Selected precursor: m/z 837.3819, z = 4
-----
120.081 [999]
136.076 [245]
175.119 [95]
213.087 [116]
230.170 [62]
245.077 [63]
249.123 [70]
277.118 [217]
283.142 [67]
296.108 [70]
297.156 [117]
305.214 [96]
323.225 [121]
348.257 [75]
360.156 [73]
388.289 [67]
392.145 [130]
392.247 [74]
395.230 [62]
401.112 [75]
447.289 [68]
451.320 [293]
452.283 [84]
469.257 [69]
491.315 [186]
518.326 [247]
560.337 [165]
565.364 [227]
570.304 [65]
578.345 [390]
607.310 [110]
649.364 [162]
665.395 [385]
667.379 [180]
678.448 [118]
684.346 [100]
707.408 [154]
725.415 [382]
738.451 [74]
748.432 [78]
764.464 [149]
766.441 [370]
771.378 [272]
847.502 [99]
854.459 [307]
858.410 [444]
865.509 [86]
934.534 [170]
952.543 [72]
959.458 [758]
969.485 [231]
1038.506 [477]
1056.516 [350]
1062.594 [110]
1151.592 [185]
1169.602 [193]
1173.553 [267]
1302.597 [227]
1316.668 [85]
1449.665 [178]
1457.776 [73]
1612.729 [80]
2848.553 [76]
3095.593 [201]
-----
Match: [TMTpro]-SVSFEDSLFEEC[Carbamidomethyl]YFEDVTSSNTFFR
Confidence in the match: 99%
PTMs: a TMTpro tag on the N-terminus and carbamidomethylation on C12
Calculated mass: 3345.4984 Da
Mass error: +0.0 ppm
Explained intensity: 64%
Backbone bonds with an ion: 20 of 24
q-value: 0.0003
Source protein: Synaptic vesicle glycoprotein 2A (Sv2a, Q02563)
Protein positions: 523-547
Fragment annotation:
ion	m/z
y(1)+	175.119
y(3)+	469.257
y(4)+	570.304
y(5)+	684.346
y(6)+	771.378
y(7)+	858.410
y(8)+	959.458
y(10)+	1173.553
y(11)+	1302.597
y(12)+	1449.665
y(13)+	1612.729
b(1)+	392.247
b(2)+	491.315
b(3)+	578.345
b(4)+	725.415
b(5)+	854.459
b(6)+	969.485
b(7)+	1056.516
b(8)+	1169.602
b(9)+	1316.668
b(3)-H2O+	560.337
b(4)-H2O+	707.408
b(7)-H2O+	1038.506
b(8)-H2O+	1151.592
ED internal	245.077
TF internal	249.123
FE internal	277.118
FED internal	392.145
F immonium	120.081
Y immonium	136.076
intact tag	305.214

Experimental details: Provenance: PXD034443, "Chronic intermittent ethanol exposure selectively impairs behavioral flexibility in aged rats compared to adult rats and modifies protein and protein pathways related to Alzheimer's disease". Biological source: Rattus norvegicus. Digestion enzyme: trypsin. Instrument | Q Exactive HF.